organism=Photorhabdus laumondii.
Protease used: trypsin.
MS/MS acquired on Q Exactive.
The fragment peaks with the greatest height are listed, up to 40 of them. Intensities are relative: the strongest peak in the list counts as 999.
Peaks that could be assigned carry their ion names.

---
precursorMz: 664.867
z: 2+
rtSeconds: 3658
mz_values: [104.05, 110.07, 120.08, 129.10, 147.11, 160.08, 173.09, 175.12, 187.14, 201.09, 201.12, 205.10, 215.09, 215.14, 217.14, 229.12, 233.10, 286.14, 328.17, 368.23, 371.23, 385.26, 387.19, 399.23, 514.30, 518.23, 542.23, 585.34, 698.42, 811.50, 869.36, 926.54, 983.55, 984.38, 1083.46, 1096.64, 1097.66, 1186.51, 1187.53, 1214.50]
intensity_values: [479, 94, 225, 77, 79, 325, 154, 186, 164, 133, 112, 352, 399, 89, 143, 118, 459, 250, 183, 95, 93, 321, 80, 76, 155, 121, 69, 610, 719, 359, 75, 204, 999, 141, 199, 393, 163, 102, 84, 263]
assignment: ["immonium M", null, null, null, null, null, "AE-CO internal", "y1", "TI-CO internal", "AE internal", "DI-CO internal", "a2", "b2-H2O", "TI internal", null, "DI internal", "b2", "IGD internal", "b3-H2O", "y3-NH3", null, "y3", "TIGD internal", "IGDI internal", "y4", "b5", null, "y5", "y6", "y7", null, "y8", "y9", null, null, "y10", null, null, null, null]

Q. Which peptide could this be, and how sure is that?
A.
* MTIGDIIAEPLR 99%

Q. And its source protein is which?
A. Murein tripeptide/oligopeptide ABC transporter ATP binding protein OppF (oppF, A0A6L9JNI9), residues 117 to 128.

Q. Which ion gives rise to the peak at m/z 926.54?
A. The peak at m/z 926.54 is y8: the last 8 residues (DIIAEPLR), charge 1+.

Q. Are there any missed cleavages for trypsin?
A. The peptide contains none.